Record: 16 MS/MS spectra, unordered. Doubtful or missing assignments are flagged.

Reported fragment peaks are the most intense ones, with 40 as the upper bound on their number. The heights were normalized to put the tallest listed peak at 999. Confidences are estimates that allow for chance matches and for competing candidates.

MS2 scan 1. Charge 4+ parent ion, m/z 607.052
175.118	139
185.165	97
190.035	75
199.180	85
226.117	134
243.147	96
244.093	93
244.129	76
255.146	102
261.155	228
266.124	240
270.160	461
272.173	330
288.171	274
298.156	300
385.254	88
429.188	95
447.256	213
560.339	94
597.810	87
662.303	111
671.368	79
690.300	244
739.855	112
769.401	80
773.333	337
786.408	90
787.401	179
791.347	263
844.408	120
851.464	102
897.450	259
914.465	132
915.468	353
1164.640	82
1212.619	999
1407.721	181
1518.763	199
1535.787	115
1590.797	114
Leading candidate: (+57.02)-AHYGGFTVQNEANKYQISVNK
Confidence: 50%
Other candidates: AH(+57.02)YGGFTVQNEANKYQISVNK (prob. 25%); other (prob. 25%)
The doubt is over which residue is modified.
Marked peaks for the leading candidate:
* 261.155 = y2 +NK
* 447.256 = y4 +SV
* 560.339 = y5 +I
* 851.464 = y7 +YQ
* 1164.640 = y10 +ANK
* 1407.721 = y12 +NE
* 1535.787 = y13 +Q
* 266.124 = b2 +(+57.02)-AH
* 429.188 = b3 +Y
* 690.300 = b6 +GGF
* 791.347 = b7 +T
* 243.147 = y2-H2O
* 244.129 = y2-NH3
* 671.368 = y6-NH3
* 1518.763 = y13-NH3
* 773.333 = b7-H2O
* 662.303 = a6

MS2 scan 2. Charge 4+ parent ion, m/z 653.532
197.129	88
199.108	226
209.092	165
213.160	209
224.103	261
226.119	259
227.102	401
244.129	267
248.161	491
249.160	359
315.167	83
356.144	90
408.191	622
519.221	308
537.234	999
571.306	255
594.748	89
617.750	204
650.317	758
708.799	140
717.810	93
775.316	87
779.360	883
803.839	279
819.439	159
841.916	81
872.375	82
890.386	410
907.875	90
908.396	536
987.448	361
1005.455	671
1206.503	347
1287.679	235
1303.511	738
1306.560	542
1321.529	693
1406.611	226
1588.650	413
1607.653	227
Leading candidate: DKATFGC(+57.02)HD(-18.01)GYSLDGPEEIEC(+57.02)TK
Confidence: 50%
Other candidates: DKAT(-18.01)FGC(+57.02)HDGYSLDGPEEIEC(+57.02)TK (prob. 25%); D(-18.01)KATFGC(+57.02)HDGYSLDGPEEIEC(+57.02)TK (prob. 5%); other (prob. 20%)
The doubt is over which residue is modified.
Protein: Beta-2-glycoprotein 1 (APOH, P02749)
Marked peaks for the leading candidate:
* 248.161 = y2 +TK
* 408.191 = y3 +C(+57.02)
* 537.234 = y4 +E
* 650.317 = y5 +I
* 779.360 = y6 +E
* 908.396 = y7 +E
* 1005.455 = y8 +P
* 244.129 = b2 +DK
* 315.167 = b3 +A
* 617.750 = b11++
* 1321.529 = b12 +S
* 717.810 = b13++ +L
* 775.316 = b14++ +D
* 803.839 = b15++ +G
* 519.221 = y4-H2O
* 890.386 = y7-H2O
* 987.448 = y8-H2O
* 226.119 = b2-H2O
* 227.102 = b2-NH3
* 1303.511 = b12-H2O
* 708.799 = b13-H2O++
* 1588.650 = b15-H2O
* 907.875 = b17-H2O++
* 356.144 = PEE internal

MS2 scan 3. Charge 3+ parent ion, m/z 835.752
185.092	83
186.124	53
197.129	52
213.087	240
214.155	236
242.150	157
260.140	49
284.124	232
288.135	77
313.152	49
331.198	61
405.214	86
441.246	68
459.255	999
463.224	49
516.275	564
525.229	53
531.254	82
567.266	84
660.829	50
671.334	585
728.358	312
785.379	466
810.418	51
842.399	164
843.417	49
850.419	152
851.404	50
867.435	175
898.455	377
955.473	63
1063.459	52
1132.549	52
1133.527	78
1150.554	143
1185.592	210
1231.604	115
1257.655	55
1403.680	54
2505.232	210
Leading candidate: QLYNK(+57.02)YPDAVATWLNPDPSQK
Confidence: 35%
Other candidates: other (prob. 65%)
Marked peaks:
* 459.255 = y4
* 671.334 = y6 +PD
* 785.379 = y7 +N
* 898.455 = y8 +L
* 1185.592 = y10 +TW
* 1132.549 = y19++
* 242.150 = b2 +QL
* 405.214 = b3 +Y
* 867.435 = b6 +NK(+57.02)Y
* 1150.554 = b9 +PDA
* 660.829 = b11++ +VA
* 441.246 = y4-H2O
* 850.419 = b6-NH3
* 531.254 = b8-H2O++
* 1133.527 = b9-NH3
* 567.266 = b9-NH3++
* 1231.604 = b10-H2O
* 1403.680 = b12-H2O
* 214.155 = a2
* 2505.232 = precursor
* 185.092 = PS internal
* 213.087 = PD internal
* 260.140 = TW-CO internal
* 284.124 = PDA internal
* 288.135 = TW internal
* 313.152 = PSQ internal
* 525.229 = PDPSQ internal

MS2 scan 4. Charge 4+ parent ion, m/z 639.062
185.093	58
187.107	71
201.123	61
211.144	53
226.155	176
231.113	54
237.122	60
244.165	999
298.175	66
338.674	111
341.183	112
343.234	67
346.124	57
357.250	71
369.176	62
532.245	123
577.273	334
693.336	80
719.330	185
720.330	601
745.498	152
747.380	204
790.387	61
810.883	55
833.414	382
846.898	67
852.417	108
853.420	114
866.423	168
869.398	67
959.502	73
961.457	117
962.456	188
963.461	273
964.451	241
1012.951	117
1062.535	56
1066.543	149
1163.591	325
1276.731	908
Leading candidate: SVPPSASHVAPTETFTYEWTVPK + a sodium ion in place of a proton (+21.982 Da) (site open)
Confidence: 40%
Other candidates: other (prob. 60%)
Marked peaks:
* 244.165 = y2 +PK
* 343.234 = y3 +V
* 810.883 = y13++
* 964.451 = y16++ +HVA
* 187.107 = b2 +SV
* 226.155 = y2-H2O
* 577.273 = y9-NH3++
* 298.175 = TVP internal

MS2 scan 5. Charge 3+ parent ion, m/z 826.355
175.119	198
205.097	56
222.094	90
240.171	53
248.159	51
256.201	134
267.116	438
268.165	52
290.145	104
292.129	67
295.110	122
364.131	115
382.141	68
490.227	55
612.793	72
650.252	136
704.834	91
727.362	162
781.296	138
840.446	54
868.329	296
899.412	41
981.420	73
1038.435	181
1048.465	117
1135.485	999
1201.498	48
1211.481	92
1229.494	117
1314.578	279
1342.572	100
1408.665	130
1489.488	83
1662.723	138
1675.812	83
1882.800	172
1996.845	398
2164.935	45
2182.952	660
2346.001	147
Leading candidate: unknown

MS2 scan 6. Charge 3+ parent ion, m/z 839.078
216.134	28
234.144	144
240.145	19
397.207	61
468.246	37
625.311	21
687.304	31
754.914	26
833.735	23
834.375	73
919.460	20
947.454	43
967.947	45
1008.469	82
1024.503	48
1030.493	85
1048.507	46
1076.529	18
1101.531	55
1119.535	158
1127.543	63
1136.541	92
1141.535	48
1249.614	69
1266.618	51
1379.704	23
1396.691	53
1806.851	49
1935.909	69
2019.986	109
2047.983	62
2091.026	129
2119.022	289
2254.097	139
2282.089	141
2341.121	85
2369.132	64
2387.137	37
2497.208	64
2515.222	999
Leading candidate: none found

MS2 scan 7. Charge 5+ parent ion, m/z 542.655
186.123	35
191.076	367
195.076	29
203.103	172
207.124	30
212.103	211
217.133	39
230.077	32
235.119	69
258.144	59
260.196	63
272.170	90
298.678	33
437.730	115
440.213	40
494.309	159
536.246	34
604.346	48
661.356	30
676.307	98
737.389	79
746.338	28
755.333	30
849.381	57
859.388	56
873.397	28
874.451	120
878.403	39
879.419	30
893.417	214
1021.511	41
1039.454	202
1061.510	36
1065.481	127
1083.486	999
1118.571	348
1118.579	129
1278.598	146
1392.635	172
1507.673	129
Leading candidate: TTC(+57.02)TK(+57.02)TQPNLDNC(+57.02)PFHDQPHLK
Confidence: 55%
Other candidates: (+57.02)-TTC(+57.02)TKTQPNLDNC(+57.02)PFHDQPHLK (prob. 15%); other (prob. 30%)
The doubt is over which residue is modified.
Marked peaks for the leading candidate:
* 260.196 = y2 +LK
* 494.309 = y4 +PH
* 737.389 = y6 +DQ
* 874.451 = y7 +H
* 437.730 = y7++
* 1021.511 = y8 +F
* 1118.571 = y9 +P
* 1278.598 = y10 +C(+57.02)
* 1392.635 = y11 +N
* 1507.673 = y12 +D
* 203.103 = b2 +TT
* 878.403 = b7
* 859.388 = y14-NH3++
* 536.246 = b9-H2O++
* 440.213 = PNLD internal

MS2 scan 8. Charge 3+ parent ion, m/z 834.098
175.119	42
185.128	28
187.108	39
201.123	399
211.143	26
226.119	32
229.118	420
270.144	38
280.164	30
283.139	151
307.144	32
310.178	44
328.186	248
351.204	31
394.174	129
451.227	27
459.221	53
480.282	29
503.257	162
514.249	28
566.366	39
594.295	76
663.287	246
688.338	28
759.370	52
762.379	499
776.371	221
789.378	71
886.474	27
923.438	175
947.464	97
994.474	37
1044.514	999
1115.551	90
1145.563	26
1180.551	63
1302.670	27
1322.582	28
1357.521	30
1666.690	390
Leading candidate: AILNIQARC(+57.02)DARVQNLQAEC(+57.02)R with an M+1 precursor
Confidence: 65%
Other candidates: other (prob. 35%)
Marked peaks:
* 175.119 = y1 +R
* 663.287 = y5
* 776.371 = y6 +L
* 1044.514 = y17++
* 185.128 = b2 +AI

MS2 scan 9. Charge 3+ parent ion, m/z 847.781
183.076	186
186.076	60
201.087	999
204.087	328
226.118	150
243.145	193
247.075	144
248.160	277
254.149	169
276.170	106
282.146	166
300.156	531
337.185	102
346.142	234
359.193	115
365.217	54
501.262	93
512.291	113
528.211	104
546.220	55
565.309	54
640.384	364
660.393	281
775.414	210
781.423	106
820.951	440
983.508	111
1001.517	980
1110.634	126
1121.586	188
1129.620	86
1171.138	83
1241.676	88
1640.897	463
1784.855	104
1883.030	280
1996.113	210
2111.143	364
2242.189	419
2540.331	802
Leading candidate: EAVMDINKPGPLFKPEN(+0.98)GLLETK
Confidence: 99%
Calculated monoisotopic mass: 2540.3196 Da | Backbone bonds with an ion: 11 of 22 | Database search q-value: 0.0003 | Protein: Vitamin K-dependent protein S (PROS1, P07225)
Marked peaks:
* 248.160 = y2 +TK
* 660.393 = y6
* 775.414 = y7 +N(+0.98)
* 1001.517 = y9 +PE
* 501.262 = y9++
* 1129.620 = y10 +K
* 565.309 = y10++
* 1640.897 = y15
* 820.951 = y15++
* 1883.030 = y17 +NK
* 1996.113 = y18 +I
* 2111.143 = y19 +D
* 2242.189 = y20 +M
* 1121.586 = y20++
* 1171.138 = y21++ +V
* 201.087 = b2 +EA
* 300.156 = b3 +V
* 546.220 = b5 +MD
* 359.193 = y3-H2O
* 983.508 = y9-H2O
* 183.076 = b2-H2O
* 282.146 = b3-H2O
* 528.211 = b5-H2O
* 243.145 = NK internal
* 247.075 = MD internal
* 276.170 = FK internal
* 346.142 = VMD internal
* 365.217 = PGPL internal
* 512.291 = PGPLF internal
* 640.384 = PGPLFK internal

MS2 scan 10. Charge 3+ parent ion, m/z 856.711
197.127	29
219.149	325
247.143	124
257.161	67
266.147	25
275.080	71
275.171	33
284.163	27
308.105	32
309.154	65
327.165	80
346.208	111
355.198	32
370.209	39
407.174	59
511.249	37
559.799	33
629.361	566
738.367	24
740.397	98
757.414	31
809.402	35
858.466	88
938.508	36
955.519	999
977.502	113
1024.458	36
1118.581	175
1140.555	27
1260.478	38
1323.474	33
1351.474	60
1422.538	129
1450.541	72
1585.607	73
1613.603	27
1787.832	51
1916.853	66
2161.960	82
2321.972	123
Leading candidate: VFC(+57.02)NMETGETC(+57.02)VYPTQPSVAQK plus a sodium ion in place of a proton (+21.982 Da), site not determined
Confidence: 90%
Protein: Collagen alpha-1(I) chain (COL1A1, P02452)
Marked peaks:
* 275.171 = y2 +QK
* 346.208 = y3 +A
* 629.361 = y6 +PSV
* 757.414 = y7 +Q
* 858.466 = y8 +T
* 955.519 = y9 +P
* 1118.581 = y10 +Y
* 559.799 = y10++
* 1787.832 = y16
* 1916.853 = y17 +E
* 1024.458 = y18++ +M
* 2161.960 = y19 +N
* 2321.972 = y20 +C(+57.02)
* 247.143 = b2 +VF
* 407.174 = b3 +C(+57.02)
* 1351.474 = b11
* 1450.541 = b12 +V
* 1613.603 = b13 +Y
* 257.161 = y2-H2O
* 740.397 = y7-NH3
* 370.209 = y7-H2O++
* 219.149 = a2
* 1323.474 = a11
* 1422.538 = a12
* 1585.607 = a13
* 275.080 = C(+57.02)N internal
* 308.105 = FC(+57.02) internal
* 309.154 = PTQ-H2O internal
* 327.165 = PTQ internal
* 355.198 = PSVA internal
* 511.249 = PTQPS internal

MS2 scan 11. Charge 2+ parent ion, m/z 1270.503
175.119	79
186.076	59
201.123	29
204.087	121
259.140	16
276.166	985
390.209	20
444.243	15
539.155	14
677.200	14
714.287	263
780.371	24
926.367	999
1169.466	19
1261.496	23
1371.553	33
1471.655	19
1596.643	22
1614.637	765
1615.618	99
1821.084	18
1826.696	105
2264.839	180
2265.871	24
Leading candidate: EVVSLTEAC(+57.02)C(+57.02)AEGADPDC(+57.02)YDTR plus a sodium ion in place of a proton (+21.982 Da), site not determined
Confidence: 40%
Other candidates: other (prob. 60%)
Marked peaks:
* 175.119 = y1 +R
* 276.166 = y2 +T
* 714.287 = y5 +C(+57.02)YD
* 926.367 = y7 +PD
* 780.371 = b7
* 1371.553 = b12
* 1614.637 = b15 +GAD
* 2264.839 = b20
* 259.140 = y2-NH3
* 1261.496 = precursor-H2O++
* 201.123 = SL internal

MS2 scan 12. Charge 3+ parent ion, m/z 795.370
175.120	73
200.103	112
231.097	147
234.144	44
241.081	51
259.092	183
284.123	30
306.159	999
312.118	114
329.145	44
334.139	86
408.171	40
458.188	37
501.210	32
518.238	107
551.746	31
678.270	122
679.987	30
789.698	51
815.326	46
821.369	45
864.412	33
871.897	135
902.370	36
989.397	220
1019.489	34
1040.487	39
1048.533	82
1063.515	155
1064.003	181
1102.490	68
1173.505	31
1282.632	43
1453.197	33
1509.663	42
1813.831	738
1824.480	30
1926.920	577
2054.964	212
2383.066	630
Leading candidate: unknown

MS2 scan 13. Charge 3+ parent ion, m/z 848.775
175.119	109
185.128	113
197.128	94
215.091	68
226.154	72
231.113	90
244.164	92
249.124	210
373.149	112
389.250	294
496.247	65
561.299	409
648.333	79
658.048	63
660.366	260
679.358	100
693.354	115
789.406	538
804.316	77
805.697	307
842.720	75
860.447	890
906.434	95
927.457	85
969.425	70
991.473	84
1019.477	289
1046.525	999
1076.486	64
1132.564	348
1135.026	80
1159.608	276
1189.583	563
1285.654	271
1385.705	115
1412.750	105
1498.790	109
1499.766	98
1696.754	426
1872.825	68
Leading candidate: GPEEEH(+57.02)LGILGPVIWAEVGDTIR
Confidence: 30%
Other candidates: GPE(+57.02)EEHLGILGPVIWAEVGDTIR (prob. 15%); GPEEE(+57.02)HLGILGPVIWAEVGDTIR (prob. 10%); GPEE(+57.02)EHLGILGPVIWAEVGDTIR (prob. 10%); other (prob. 35%)
The doubt is over which residue is modified.
Marked peaks for the leading candidate:
* 175.119 = y1 +R
* 389.250 = y3 +TI
* 561.299 = y5 +GD
* 660.366 = y6 +V
* 789.406 = y7 +E
* 860.447 = y8 +A
* 1046.525 = y9 +W
* 1159.608 = y10 +I
* 1412.750 = y13 +GPV
* 1019.477 = b9
* 1132.564 = b10 +L
* 1189.583 = b11 +G
* 1385.705 = b13 +PV
* 693.354 = b13++
* 1498.790 = b14 +I
* 197.128 = PV internal

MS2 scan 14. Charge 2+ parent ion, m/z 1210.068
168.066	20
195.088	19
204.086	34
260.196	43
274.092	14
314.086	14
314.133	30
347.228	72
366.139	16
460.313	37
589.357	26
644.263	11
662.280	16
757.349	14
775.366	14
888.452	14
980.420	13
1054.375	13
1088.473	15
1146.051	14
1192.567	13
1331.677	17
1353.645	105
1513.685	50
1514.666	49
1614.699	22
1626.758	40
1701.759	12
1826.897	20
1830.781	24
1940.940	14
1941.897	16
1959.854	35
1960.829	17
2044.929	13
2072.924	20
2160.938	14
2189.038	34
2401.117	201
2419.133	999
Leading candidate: ETTFNSLLC(+57.02)PSGGEVSEELSLK + a sodium ion in place of a proton (+21.982 Da) (site open)
Confidence: 90%
Protein: Alpha-2-macroglobulin (A2M, P01023)
Marked peaks:
* 260.196 = y2 +LK
* 347.228 = y3 +S
* 460.313 = y4 +L
* 589.357 = y5 +E
* 1353.645 = y13
* 1513.685 = y14 +C(+57.02)
* 757.349 = y14++
* 1626.758 = y15 +L
* 1826.897 = y17 +SL
* 1940.940 = y18 +N
* 2189.038 = y20 +TF
* 1614.699 = b15
* 1701.759 = b16 +S
* 1830.781 = b17 +E
* 1959.854 = b18 +E
* 2072.924 = b19 +L
* 314.133 = b3-H2O
* 662.280 = b6-H2O
* 775.366 = b7-H2O
* 888.452 = b8-H2O
* 2044.929 = a19
* 2419.133 = precursor

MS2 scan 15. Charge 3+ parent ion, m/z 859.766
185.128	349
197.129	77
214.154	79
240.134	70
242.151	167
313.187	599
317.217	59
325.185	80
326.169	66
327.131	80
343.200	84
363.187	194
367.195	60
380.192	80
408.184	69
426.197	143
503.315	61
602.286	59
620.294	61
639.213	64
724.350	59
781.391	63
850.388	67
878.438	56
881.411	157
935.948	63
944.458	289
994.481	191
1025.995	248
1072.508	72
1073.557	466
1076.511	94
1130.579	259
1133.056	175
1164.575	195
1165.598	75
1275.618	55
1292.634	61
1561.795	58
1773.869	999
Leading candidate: AIQLTYNPDESSK(+57.02)PNMIDAATLK
Confidence: 20%
Other candidates: AIQLTYNPDE(+57.02)SSKPNMIDAATLK (prob. 10%); AIQLTYNPDESSKPNM(+57.02)IDAATLK (prob. 5%); other (prob. 65%)
The doubt is over which residue is modified.
Marked peaks for the leading candidate:
* 503.315 = y5
* 1073.557 = y10
* 1561.795 = y14
* 781.391 = y14++
* 1773.869 = y16 +PD
* 944.458 = y17++ +N
* 1025.995 = y18++ +Y
* 1076.511 = y19++ +T
* 1133.056 = y20++ +L
* 185.128 = b2 +AI
* 313.187 = b3 +Q
* 878.438 = y16-H2O++
* 935.948 = y17-NH3++
* 214.154 = IQ-CO internal
* 242.151 = IQ internal
* 325.185 = QLT-H2O internal
* 327.131 = NPD internal
* 343.200 = QLT internal

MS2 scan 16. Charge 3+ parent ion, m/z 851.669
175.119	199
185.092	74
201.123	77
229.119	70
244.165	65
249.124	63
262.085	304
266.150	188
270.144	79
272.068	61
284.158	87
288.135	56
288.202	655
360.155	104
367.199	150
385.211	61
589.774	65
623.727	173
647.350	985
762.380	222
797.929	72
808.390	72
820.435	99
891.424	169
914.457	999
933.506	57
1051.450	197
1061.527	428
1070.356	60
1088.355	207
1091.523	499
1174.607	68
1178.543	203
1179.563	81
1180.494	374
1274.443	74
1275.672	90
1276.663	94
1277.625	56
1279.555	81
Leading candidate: N(+0.98)TC(+57.02)NHDEDTWVEC(+57.02)EDPFDLR
Confidence: 45%
Other candidates: NTC(+57.02)N(+0.98)HDEDTWVEC(+57.02)EDPFDLR (prob. 40%); other (prob. 15%)
The doubt is over which residue is modified.
Protein: CD5 antigen-like (CD5L, O43866)
Marked peaks for the leading candidate:
* 175.119 = y1 +R
* 288.202 = y2 +L
* 647.350 = y5 +PFD
* 762.380 = y6 +D
* 891.424 = y7 +E
* 1051.450 = y8 +C(+57.02)
* 1180.494 = y9 +E
* 1279.555 = y10 +V
* 1088.355 = b9
* 1274.443 = b10 +W
* 1070.356 = b9-H2O
* 201.123 = VE-CO internal
* 229.119 = VE internal
* 262.085 = TC(+57.02) internal
* 288.135 = TW internal
* 360.155 = DPF internal

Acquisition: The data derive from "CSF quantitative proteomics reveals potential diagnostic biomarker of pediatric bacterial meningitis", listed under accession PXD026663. Sample: Homo sapiens. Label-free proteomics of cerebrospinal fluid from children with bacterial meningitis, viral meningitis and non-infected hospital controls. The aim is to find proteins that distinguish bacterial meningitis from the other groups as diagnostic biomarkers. Digested with trypsin. Measured on Q Exactive. The software merged each recognised isotope cluster into one peak at charge 1.